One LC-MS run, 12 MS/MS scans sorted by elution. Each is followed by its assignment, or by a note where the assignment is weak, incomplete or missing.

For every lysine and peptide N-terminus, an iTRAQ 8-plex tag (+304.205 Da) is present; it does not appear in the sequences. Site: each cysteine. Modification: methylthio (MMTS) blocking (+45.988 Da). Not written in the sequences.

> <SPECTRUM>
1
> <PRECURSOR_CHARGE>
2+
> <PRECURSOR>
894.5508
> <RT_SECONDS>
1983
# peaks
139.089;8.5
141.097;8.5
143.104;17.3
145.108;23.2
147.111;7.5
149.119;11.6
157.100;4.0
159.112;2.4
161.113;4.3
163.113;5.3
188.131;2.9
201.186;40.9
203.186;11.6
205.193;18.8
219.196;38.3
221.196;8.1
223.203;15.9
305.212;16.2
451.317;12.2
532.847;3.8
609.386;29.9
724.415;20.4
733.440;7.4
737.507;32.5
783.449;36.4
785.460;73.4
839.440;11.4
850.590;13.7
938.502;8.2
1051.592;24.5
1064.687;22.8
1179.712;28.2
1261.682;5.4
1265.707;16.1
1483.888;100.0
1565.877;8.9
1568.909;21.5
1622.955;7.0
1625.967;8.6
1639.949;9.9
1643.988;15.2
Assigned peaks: 305.212 = whole tag | 451.317 = y_1 | 532.847 = b_4^2+ | 609.386 = y_3 | 724.415 = y_4 | 737.507 = b_1 | 839.440 = y_5 | 850.590 = b_2 | 938.502 = y_6 | 1051.592 = y_7 | 1064.687 = b_4 | 1179.712 = b_5
Candidates:
  KLVDDASK - 99%
Modifications: only the fixed ones | Monoisotopic mass: 1787.0921 Da | Error: -2.8 ppm | Matched intensity: 29% | Observed mass: 1787.087 Da | Order not shown by the fragments: A6-S7

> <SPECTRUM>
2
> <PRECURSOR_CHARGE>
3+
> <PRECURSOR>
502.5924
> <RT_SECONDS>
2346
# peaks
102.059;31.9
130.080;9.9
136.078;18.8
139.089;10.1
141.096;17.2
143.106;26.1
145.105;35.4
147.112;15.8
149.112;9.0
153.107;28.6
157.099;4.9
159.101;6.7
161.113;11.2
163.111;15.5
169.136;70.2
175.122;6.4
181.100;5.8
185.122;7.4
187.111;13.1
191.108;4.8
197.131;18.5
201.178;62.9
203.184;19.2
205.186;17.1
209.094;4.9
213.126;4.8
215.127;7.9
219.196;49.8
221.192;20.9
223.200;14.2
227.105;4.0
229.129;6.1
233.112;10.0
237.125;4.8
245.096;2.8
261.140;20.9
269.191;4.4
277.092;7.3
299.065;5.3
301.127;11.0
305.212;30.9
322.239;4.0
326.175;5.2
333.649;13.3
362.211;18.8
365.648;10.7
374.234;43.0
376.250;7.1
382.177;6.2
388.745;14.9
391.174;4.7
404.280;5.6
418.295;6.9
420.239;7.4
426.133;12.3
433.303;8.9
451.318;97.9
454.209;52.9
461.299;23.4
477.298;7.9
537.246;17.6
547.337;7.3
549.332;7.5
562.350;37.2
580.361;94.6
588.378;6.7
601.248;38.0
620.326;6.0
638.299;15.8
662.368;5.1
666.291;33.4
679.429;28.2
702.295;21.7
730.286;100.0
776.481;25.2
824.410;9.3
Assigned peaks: 305.212 = whole tag | 388.745 = y_4^2+ | 451.318 = y_1 | 454.209 = b_1 | 537.246 = b_2-CH4SO | 562.350 = y_2-H2O | 580.361 = y_2 | 601.248 = b_2 | 666.291 = b_3-CH4SO | 679.429 = y_3 | 702.295 = a_3 | 730.286 = b_3 | 776.481 = y_4
Candidates:
  CM(ox)EPVEK - 99%
Modifications: oxidation on M2 | Monoisotopic mass: 1504.7549 Da | Error: +0.3 ppm | Matched intensity: 40% | Observed mass: 1504.755 Da | Order not shown by the fragments: none

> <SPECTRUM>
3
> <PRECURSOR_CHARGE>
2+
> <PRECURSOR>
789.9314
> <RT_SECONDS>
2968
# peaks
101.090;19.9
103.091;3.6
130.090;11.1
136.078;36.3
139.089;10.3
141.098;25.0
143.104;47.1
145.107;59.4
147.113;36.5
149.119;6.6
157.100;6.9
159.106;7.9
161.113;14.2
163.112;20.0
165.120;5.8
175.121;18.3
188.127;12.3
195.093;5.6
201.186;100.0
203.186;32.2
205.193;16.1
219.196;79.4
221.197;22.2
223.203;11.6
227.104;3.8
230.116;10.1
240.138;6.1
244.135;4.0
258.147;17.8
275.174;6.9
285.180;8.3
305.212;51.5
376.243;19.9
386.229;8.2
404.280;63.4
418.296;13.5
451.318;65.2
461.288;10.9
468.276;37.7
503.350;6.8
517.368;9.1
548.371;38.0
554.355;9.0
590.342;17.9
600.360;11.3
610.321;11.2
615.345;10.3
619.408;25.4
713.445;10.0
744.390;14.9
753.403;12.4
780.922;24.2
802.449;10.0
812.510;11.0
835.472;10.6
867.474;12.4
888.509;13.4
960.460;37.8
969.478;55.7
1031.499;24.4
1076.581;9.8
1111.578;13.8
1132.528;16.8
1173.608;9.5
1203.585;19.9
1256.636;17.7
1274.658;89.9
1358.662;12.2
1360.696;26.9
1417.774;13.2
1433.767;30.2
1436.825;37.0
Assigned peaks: 305.212 = whole tag | 451.318 = y_1 | 468.276 = b_1 | 548.371 = y_2 | 615.345 = b_2 | 619.408 = y_3 | 744.390 = b_3 | 780.922 = p-H2O^2+ | 960.460 = b_5 | 1031.499 = b_6
Candidates:
  YFETDAPK - 99%
Modifications: only the fixed ones | Monoisotopic mass: 1577.8551 Da | Error: -4.3 ppm | Matched intensity: 20% | Observed mass: 1577.848 Da | Order not shown by the fragments: T4-D5

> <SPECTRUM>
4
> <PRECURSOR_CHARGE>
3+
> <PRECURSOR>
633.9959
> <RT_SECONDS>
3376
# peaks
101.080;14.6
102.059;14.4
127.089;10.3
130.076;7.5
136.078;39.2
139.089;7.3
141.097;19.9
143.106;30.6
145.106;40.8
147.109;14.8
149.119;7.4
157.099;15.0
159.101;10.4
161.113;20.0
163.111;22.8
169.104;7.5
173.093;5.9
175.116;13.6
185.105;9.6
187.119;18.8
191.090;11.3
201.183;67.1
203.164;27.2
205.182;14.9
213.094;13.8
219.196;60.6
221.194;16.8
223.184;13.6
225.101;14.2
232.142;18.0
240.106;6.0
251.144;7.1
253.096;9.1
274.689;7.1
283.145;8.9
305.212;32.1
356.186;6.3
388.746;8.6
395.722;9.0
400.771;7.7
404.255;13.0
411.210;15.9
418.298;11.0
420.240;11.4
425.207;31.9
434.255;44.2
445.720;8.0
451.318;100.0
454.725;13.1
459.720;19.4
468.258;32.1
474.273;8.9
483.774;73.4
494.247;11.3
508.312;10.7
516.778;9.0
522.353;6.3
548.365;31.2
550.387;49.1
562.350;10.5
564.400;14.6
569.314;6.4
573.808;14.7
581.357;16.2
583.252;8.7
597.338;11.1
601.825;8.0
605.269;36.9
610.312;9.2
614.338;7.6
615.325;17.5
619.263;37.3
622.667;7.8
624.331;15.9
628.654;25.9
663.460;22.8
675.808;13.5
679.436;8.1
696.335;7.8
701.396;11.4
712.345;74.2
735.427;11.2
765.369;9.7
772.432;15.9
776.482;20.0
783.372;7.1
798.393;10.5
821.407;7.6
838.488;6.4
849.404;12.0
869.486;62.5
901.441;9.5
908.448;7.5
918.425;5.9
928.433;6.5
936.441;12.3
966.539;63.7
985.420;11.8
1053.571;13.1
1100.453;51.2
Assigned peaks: 305.212 = whole tag | 400.771 = y_4^2+ | 434.255 = b_1 | 451.318 = y_1 | 550.387 = y_2 | 583.252 = b_2 | 619.263 = b_8^2+ | 663.460 = y_3 | 675.808 = b_9^2+ | 696.335 = b_3 | 765.369 = b_4-H2O | 783.372 = b_4 | 985.420 = b_6 | 1100.453 = b_7
Candidates:
  ECLSSDDHLVK - 99%
Modifications: only the fixed ones | Monoisotopic mass: 1898.9691 Da | Error: -1.7 ppm | Matched intensity: 21% | Observed mass: 1898.966 Da | Order not shown by the fragments: S5-D6

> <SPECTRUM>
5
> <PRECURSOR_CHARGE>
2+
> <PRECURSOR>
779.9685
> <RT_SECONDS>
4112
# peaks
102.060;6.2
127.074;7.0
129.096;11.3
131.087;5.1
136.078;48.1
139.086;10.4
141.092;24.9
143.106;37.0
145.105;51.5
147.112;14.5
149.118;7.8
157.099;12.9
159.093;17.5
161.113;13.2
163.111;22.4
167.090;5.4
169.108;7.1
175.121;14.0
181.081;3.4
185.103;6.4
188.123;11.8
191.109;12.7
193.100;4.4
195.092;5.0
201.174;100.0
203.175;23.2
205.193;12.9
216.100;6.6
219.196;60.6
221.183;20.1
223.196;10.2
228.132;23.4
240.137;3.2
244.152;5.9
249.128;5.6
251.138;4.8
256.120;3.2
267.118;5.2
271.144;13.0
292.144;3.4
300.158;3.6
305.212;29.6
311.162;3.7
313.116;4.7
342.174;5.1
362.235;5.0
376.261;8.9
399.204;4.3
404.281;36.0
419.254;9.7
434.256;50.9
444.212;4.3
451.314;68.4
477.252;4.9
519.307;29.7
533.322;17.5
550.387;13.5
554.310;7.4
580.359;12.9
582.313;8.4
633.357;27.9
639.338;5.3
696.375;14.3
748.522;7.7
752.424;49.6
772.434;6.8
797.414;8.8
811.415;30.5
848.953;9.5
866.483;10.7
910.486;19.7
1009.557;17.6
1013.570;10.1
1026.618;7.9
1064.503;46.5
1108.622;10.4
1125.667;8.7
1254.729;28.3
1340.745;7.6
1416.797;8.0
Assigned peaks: 136.078 = immonium Y | 305.212 = whole tag | 434.256 = b_1 | 451.314 = y_1 | 533.322 = b_2 | 550.387 = y_2 | 696.375 = b_3 | 748.522 = y_4 | 811.415 = b_4 | 910.486 = b_5 | 1009.557 = b_6 | 1026.618 = y_6 | 1108.622 = b_7 | 1125.667 = y_7
Candidates:
  EVYDVVVK - 99%
Modifications: only the fixed ones | Monoisotopic mass: 1557.9228 Da | Error: -0.2 ppm | Matched intensity: 26% | Source protein: Long-chain-fatty-acid--CoA ligase (LLUT_LOCUS33076, A0AAV1YD82) | Observed mass: 1557.922 Da | Order not shown by the fragments: none

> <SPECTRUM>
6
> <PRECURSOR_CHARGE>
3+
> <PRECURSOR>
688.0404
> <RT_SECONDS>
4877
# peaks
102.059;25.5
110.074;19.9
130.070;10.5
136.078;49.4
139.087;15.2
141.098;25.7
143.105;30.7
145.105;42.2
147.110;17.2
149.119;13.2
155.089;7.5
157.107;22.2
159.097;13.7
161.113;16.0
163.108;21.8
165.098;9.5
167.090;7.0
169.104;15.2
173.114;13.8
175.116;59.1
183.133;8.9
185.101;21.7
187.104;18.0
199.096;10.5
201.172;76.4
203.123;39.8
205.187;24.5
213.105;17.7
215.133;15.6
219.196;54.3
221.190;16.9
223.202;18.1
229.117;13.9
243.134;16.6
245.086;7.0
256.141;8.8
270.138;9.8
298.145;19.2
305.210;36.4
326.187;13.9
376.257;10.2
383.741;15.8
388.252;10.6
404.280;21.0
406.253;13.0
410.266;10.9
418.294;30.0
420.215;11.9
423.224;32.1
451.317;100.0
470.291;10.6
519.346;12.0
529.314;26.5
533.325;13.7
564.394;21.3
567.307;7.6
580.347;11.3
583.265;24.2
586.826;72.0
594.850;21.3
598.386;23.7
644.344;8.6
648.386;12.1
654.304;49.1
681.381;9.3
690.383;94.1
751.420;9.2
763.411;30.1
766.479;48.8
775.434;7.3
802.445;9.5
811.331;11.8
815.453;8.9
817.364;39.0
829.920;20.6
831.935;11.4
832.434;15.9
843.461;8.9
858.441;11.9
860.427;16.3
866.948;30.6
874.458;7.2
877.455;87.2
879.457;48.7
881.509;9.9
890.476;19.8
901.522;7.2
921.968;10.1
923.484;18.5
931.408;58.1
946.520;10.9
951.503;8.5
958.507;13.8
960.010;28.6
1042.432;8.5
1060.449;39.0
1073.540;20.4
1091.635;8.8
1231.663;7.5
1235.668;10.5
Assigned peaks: 157.107 = y_1-H2O | 175.116 = y_1 | 404.280 = b_1 | 529.314 = y_9^2+ | 533.325 = b_2 | 586.826 = y_10^2+ | 644.344 = y_11^2+ | 751.420 = b_10^2+ | 802.445 = y_7 | 829.920 = y_14^2+ | 890.476 = b_5 | 901.522 = y_8
Candidates:
  VEIEDDRVLQISGER - 90%
Modifications: only the fixed ones | Monoisotopic mass: 2061.1009 Da | Error: -0.7 ppm | Matched intensity: 13% | Observed mass: 2061.099 Da | Order not shown by the fragments: I3-E4, L9-Q10, I11-E14

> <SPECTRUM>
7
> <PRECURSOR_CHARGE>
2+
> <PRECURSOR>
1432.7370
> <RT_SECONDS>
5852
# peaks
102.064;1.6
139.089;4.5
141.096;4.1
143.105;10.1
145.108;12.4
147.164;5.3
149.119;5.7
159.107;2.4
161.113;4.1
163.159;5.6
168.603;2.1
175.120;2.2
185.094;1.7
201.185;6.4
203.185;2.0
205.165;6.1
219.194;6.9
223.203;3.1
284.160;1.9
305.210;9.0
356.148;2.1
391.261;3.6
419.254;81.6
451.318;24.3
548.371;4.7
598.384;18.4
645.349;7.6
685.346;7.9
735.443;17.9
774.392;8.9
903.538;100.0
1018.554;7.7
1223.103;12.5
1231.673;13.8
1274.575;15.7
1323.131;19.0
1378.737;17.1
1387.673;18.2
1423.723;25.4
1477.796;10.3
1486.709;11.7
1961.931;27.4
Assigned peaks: 305.210 = whole tag | 391.261 = a_1 | 419.254 = b_1 | 451.318 = y_1 | 598.384 = y_2 | 645.349 = b_3 | 735.443 = y_3 | 774.392 = b_4 | 903.538 = y_5 | 1018.554 = y_6 | 1231.673 = y_9 | 1274.575 = b_9 | 1378.737 = y_10 | 1423.723 = p-H2O^2+ | 1477.796 = y_11 | 1961.931 = b_16
Candidates:
  NPEEEQGGEIVFGGVDPAHFK - 99%
Modifications: only the fixed ones | Monoisotopic mass: 2863.4602 Da | Error: -0.3 ppm | Matched intensity: 70% | Source protein: Putative phytepsin (Lalb_Chr18g0056551, A0A6A4P4W8) | Observed mass: 2863.459 Da | Order not shown by the fragments: P2-E3, E5-E9, G13-V15, P17-A18

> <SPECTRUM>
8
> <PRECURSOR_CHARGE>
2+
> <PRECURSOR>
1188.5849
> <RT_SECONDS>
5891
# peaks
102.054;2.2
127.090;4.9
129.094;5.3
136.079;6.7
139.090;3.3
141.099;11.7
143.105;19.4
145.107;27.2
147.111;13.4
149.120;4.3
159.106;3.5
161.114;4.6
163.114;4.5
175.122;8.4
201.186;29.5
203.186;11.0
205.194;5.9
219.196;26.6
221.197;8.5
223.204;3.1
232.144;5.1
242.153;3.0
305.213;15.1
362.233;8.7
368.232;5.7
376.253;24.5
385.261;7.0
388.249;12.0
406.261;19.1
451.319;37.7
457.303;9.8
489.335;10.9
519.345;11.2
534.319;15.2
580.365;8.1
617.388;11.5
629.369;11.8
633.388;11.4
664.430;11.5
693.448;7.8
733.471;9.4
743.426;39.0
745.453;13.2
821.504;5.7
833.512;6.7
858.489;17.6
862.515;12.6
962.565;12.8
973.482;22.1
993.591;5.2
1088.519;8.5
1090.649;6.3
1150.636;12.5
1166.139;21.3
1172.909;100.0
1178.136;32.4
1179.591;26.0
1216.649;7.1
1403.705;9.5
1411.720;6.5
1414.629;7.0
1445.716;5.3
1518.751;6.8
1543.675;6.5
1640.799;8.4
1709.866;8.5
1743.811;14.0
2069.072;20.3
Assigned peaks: 102.054 = immonium E | 175.122 = y_1 | 305.213 = whole tag | 406.261 = b_1 | 534.319 = b_2 | 633.388 = b_3 | 833.512 = b_5 | 962.565 = b_6 | 1088.519 = y_10 | 1179.591 = p-H2O^2+ | 1414.629 = y_12 | 1543.675 = y_13 | 1743.811 = y_15
Candidates:
  TQVTVEYYNDNGAM(ox)VPVR - 75%
  TQVTVEYYDNNGAM(ox)VPVR - 10%
The peaks leave doubt about the order of one residue pair.
Observed mass: 2375.155 Da

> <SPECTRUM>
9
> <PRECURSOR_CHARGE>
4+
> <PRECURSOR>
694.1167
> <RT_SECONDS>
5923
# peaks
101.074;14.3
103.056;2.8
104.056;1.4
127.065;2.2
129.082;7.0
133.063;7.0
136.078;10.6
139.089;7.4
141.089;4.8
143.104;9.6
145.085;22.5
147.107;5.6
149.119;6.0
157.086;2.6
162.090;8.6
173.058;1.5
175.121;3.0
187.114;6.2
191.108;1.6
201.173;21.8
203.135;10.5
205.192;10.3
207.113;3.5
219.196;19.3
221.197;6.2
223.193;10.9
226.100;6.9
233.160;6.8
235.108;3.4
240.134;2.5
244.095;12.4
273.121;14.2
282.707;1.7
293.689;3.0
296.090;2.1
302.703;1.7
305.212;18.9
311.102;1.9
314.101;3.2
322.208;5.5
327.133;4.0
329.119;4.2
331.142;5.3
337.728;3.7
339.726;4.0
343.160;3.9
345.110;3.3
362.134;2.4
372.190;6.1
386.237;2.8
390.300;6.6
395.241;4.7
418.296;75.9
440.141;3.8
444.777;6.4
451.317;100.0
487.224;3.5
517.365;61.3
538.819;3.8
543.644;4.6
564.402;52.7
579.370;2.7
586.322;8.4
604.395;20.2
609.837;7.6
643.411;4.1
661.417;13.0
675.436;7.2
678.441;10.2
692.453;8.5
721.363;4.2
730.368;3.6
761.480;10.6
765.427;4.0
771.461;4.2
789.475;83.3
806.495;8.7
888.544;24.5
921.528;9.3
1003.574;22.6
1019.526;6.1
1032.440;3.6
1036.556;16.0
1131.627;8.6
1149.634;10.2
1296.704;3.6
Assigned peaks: 207.113 = internal SF-CO | 235.108 = internal SF | 273.121 = internal SGQ | 282.707 = y_2^2+ | 305.212 = whole tag | 343.160 = internal QVD | 372.190 = internal VSGQ | 390.300 = a_1 | 395.241 = y_4-NH3^2+ | 418.296 = b_1 | 451.317 = y_1 | 517.365 = b_2 | 564.402 = y_2 | 604.395 = b_3 | 643.411 = b_4-H2O | 661.417 = b_4 | 675.436 = y_3-NH3 | 692.453 = y_3 | 761.480 = a_5 | 771.461 = b_5-H2O | 789.475 = b_5 | 806.495 = y_4 | 888.544 = b_6 | 921.528 = y_5 | 1003.574 = b_7 | 1019.526 = y_6-NH3 | 1036.556 = y_6 | 1131.627 = b_8 | 1149.634 = y_7 | 1296.704 = y_8
Candidates:
  IVSGQVDQSDGSFLDDNQLK - 99%
Modifications: only the fixed ones | Monoisotopic mass: 2772.4391 Da | Error: -0.5 ppm | Matched intensity: 64% | Source protein: Ferredoxin (Lalb_Chr19g0136461, A0A6A4NYZ7) | Observed mass: 2772.438 Da | Order not shown by the fragments: S9-S12

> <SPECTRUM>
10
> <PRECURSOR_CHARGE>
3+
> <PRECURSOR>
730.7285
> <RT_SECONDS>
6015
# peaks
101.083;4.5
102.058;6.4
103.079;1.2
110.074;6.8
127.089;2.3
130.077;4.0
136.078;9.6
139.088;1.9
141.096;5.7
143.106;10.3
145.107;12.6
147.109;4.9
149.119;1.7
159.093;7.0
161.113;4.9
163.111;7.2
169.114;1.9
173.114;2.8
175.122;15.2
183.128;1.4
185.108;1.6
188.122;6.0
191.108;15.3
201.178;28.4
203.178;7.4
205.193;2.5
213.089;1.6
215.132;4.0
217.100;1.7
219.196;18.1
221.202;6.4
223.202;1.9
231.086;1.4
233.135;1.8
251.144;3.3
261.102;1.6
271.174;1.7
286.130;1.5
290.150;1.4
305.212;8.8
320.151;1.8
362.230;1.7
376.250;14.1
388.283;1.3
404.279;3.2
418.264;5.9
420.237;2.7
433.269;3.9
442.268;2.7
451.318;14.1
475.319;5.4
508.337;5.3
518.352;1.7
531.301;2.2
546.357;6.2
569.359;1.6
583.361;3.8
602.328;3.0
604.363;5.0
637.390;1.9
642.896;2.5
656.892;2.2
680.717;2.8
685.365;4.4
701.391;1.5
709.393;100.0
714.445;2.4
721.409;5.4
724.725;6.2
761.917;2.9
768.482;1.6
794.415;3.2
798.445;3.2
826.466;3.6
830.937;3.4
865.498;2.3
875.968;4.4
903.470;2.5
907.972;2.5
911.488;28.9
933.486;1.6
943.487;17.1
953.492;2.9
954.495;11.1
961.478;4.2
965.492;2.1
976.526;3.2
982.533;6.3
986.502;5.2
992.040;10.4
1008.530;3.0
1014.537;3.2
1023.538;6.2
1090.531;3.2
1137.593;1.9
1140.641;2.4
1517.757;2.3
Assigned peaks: 175.122 = y_1 | 290.150 = y_2 | 305.212 = whole tag | 376.250 = b_1 | 475.319 = b_2 | 583.361 = b_5^2+ | 602.328 = y_5 | 604.363 = b_3 | 656.892 = b_6^2+ | 685.365 = y_6-CH4SO | 709.393 = p-CH4SO^3+ | 721.409 = b_7^2+ | 724.725 = p-H2O^3+ | 875.968 = y_12-CH4SO^2+ | 907.972 = y_12^2+ | 961.478 = y_8-CH4SO | 1008.530 = b_12^2+
Candidates:
  AVEKEFEM(ox)ALQDR - 90%
Modifications: oxidation on M8 | Monoisotopic mass: 2189.1612 Da | Error: +1.1 ppm | Matched intensity: 32% | Observed mass: 2189.164 Da | Order not shown by the fragments: K4-E5, A9-Q11

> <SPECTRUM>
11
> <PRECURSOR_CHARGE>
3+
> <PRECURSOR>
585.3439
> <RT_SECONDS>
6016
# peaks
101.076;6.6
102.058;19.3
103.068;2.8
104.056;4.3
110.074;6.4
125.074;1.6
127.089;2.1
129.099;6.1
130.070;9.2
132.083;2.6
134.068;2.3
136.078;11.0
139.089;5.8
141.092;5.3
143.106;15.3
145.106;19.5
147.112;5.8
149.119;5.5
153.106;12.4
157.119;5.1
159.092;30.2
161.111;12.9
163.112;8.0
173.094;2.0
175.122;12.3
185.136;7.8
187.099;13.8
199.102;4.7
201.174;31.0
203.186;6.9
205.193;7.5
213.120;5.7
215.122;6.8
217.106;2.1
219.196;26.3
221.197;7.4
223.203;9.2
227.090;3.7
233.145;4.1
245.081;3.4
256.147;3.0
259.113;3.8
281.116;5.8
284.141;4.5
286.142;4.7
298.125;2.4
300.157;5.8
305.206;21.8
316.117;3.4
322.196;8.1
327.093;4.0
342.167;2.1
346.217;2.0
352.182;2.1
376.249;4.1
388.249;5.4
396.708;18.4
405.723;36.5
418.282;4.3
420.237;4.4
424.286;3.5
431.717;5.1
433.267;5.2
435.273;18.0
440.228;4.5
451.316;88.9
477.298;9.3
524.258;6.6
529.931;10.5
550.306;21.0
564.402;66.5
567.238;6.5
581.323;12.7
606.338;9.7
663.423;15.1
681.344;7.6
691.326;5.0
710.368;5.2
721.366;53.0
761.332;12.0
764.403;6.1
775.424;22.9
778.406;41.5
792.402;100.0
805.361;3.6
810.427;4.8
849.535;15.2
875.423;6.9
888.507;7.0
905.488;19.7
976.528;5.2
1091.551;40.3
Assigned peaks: 286.142 = internal ADV | 300.157 = internal DAI | 451.316 = y_1 | 477.298 = b_2 | 564.402 = y_2 | 606.338 = b_3 | 721.366 = b_4 | 792.402 = b_5 | 849.535 = y_5 | 905.488 = b_6 | 976.528 = b_7 | 1091.551 = b_8
Candidates:
  TAEDAIADVLK - 99%
Modifications: only the fixed ones | Monoisotopic mass: 1753.0083 Da | Error: +0.9 ppm | Matched intensity: 37% | Source protein: Fibronectin type III-like domain-containing protein (LLUT_LOCUS18937, A0AAV1XA60) | Observed mass: 1753.010 Da | Order not shown by the fragments: T1-A2

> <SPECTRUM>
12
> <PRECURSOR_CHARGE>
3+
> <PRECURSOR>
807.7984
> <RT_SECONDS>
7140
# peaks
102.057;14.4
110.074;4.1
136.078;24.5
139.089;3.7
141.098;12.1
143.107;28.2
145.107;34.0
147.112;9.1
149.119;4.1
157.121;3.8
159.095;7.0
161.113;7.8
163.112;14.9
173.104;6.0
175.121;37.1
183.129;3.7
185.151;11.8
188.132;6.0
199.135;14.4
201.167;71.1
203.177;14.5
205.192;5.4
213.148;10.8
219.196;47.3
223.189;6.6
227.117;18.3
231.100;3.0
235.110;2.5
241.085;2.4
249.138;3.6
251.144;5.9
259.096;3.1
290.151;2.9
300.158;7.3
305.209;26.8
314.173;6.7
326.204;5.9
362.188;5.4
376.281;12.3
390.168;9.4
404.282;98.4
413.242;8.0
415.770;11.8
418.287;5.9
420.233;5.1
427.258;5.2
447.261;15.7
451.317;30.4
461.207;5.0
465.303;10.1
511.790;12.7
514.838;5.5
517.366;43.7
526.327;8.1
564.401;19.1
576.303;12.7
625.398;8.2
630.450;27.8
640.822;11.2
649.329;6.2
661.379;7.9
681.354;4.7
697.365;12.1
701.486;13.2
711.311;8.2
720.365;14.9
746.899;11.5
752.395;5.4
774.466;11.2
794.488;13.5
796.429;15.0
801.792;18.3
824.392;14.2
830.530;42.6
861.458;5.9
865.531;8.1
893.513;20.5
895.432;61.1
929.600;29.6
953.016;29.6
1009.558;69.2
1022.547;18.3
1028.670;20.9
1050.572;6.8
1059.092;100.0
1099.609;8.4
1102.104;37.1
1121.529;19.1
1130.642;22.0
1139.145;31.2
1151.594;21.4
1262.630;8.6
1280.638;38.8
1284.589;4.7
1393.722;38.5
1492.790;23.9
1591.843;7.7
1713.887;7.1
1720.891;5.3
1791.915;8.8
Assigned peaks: 175.121 = y_1 | 300.158 = internal AEV | 314.173 = internal IAE | 376.281 = a_1 | 404.282 = b_1 | 413.242 = internal IAEV | 427.258 = internal IIAE | 447.261 = y_5^2+ | 517.366 = b_2 | 576.303 = y_7^2+ | 630.450 = b_3 | 640.822 = y_8^2+ | 697.365 = y_9^2+ | 701.486 = b_4 | 746.899 = y_10^2+ | 796.429 = y_11^2+ | 801.792 = p-H2O^3+ | 830.530 = b_5 | 893.513 = y_5 | 929.600 = b_6 | 953.016 = y_14^2+ | 1009.558 = y_15^2+ | 1022.547 = y_6 | 1028.670 = b_7 | 1151.594 = y_7 | 1262.630 = y_8-H2O | 1280.638 = y_8 | 1393.722 = y_9 | 1492.790 = y_10 | 1591.843 = y_11 | 1720.891 = y_12
Candidates:
  VIIAEVVIEEEGNKDR - 99%
Modifications: only the fixed ones | Monoisotopic mass: 2420.3736 Da | Error: -0.1 ppm | Matched intensity: 43% | Source protein: Uncharacterized protein (LLUT_LOCUS14328, A0AAV1WWL0) | Observed mass: 2420.373 Da | Order not shown by the fragments: G12-D15

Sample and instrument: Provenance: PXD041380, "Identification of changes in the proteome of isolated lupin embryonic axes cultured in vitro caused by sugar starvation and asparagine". The study's record names Lupinus albus and Lupinus mutabilis. Sample details: material: embryonic axes; time: 96 h in vitro culture; medium: Heller medium. The digestion used trypsin. Measured on Q Exactive.